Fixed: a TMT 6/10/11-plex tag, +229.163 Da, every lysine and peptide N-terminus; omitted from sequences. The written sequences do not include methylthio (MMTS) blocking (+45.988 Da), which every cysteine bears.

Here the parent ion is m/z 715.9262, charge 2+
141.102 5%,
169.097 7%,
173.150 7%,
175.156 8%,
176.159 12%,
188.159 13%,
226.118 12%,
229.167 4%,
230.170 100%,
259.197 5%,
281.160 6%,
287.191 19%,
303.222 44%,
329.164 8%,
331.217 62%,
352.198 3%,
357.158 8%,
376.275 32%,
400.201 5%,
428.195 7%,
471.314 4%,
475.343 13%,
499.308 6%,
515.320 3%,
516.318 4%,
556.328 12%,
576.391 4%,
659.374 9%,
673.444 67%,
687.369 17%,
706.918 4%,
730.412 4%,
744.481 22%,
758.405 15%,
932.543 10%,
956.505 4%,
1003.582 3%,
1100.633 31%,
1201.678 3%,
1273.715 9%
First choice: TPAGMAPTVK
Assignment confidence: 99%
Next best: none found
Calculated mass: 1429.8369 Da
Precursor mass error: +0.7 ppm
Explained intensity: 82%
Backbone bonds with an ion: 9 of 9
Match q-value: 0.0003
Protein: Mitochondrial antiviral-signaling protein (MAVS, U3KPC4)
Location: 378-387
Organism: Oryctolagus cuniculus
Order not fixed by the main ion series: none
Explained peaks: int PA-CO at 141.10, int PA at 169.10, int PAG at 226.12, intact tag at 230.17, a1+ at 303.22, b1+ at 331.22, int PAGM at 357.16, y1+ at 376.28, int PAGMA at 428.20, a3+ at 471.31, y2+ at 475.34, b3+ at 499.31, b4+ at 556.33, y3+ at 576.39, a5+ at 659.37, y4+ at 673.44, b5+ at 687.37, prec-H2O++ at 706.92, a6+ at 730.41, y5+ at 744.48, b6+ at 758.41, y7+ at 932.54, b8+ at 956.51, y8+ at 1003.58, y9+ at 1100.63

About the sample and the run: The sample material stems from Oryctolagus cuniculus. Experimental condition: strain: New Zealand White; material: left ventricular myocardium; tmt channels: daunorubicin-treated and saline control, 3 animals each. The digest was prepared with trypsin. Spectra from Q Exactive, fragmentation method HCD.